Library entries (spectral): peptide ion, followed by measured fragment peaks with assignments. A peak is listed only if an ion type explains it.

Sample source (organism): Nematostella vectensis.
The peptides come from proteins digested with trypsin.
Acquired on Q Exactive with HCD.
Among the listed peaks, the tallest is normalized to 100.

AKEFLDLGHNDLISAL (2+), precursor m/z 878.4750
132.103	35	y1
183.113	23	b2-NH3
200.140	63	b2
203.139	37	y2
290.173	17	y3
311.173	20	b3-H2O
312.154	13	b3-NH3
329.183	20	b3
476.254	20	b4
620.805	100	b11^2+
677.346	88	b12^2+
704.363	36	b6
733.888	51	b13^2+
768.896	21	b14-NH3^2+
777.403	20	b14^2+
817.446	16	b7
1353.684	50	b12
1466.772	22	b13
Posterior probability: 99%

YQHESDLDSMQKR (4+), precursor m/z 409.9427
136.076	100	immonium Y
158.093	3	y1-NH3
175.120	26	y1
281.663	3	y4^2+
303.215	11	y2
325.171	14	y5^2+
382.691	9	y6^2+
431.276	20	y3
439.235	3	y7^2+
469.170	2	int HESD
496.747	2	y8^2+
540.255	3	y9^2+
541.203	2	b4-NH3
562.317	7	y4
649.345	13	y5
760.289	3	b6
764.375	10	y6
Posterior probability: 99%

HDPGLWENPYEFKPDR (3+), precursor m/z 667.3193
159.092	34	immonium W
175.120	39	y1
235.085	8	b2-H2O
253.094	100	b2
387.200	42	y3
515.296	7	y4
520.251	23	b5
526.265	20	y8^2+
583.287	16	y9^2+
662.370	28	y5
791.405	17	y6
874.428	17	y14^2+
874.926	23	y14^2+ iso1
949.417	26	b8
1051.528	25	y8
1294.596	8	y10
Posterior probability: 99%

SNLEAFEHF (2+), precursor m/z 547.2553
84.045	5	immonium E-H2O
86.097	100	immonium L/I
87.056	2	immonium N
102.055	4	immonium E
110.072	15	immonium H
120.081	52	immonium F
174.088	3	a2
185.056	5	b2-NH3
202.083	35	b2
303.146	16	y2
314.173	7	int LEA
315.171	7	b3
414.180	4	y3-H2O
432.188	4	y3
485.213	3	int AFEH
579.258	3	y4
650.293	12	y5
761.325	3	y6-H2O
779.340	9	y6
892.418	4	y7
Posterior probability: 99%

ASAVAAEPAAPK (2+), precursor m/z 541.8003
84.045	25	immonium E-H2O
84.082	43	immonium K-NH3
102.056	22	immonium E
129.103	65	y1-H2O
130.087	5	y1-NH3
131.082	17	a2
141.066	15	b2-H2O
147.113	20	y1
159.077	24	b2
212.103	85	b3-H2O
226.156	11	y2-H2O
230.114	49	b3
240.135	17	int PAA
242.150	4	int AVA
244.166	49	y2
258.144	5	int SAV
272.125	5	int AAE
301.188	21	a4
311.173	7	b4-H2O
315.203	7	y3
329.183	16	b4
382.208	5	b5-H2O
471.257	4	b6
483.294	46	y5
612.340	11	y6
683.374	52	y7
754.410	100	y8
853.484	23	y9
924.514	4	y10
Posterior probability: 99%

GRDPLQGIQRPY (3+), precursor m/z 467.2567
101.072	46	immonium Q
136.076	19	immonium Y
143.118	23	int GI-CO
171.113	7	int GI
186.088	2	int QG
197.104	5	b2-NH3
213.608	3	b4^2+
214.130	7	b2
214.155	4	int LQ-CO
242.152	6	int LQ
270.152	6	b5^2+
279.135	22	y2
282.148	2	y4^2+
285.168	14	int QR
299.170	5	int LQG
311.147	5	b3-H2O
325.668	5	b6-NH3^2+
329.157	43	b3
334.179	2	b6^2+
354.176	2	b7-NH3^2+
362.691	4	b7^2+
398.254	2	int IQR
418.211	2	y3-NH3
426.211	59	b4
435.237	15	y3
455.273	12	int GIQR
511.301	41	a5
539.295	62	b5
545.282	6	y4-H2O
563.296	83	y4
639.362	2	a6
667.356	13	b6
676.382	13	y5
696.383	3	a7
707.347	7	b7-NH3
724.374	35	b7
733.402	100	y6
844.435	25	y7-NH3
861.459	18	y7
Posterior probability: 99%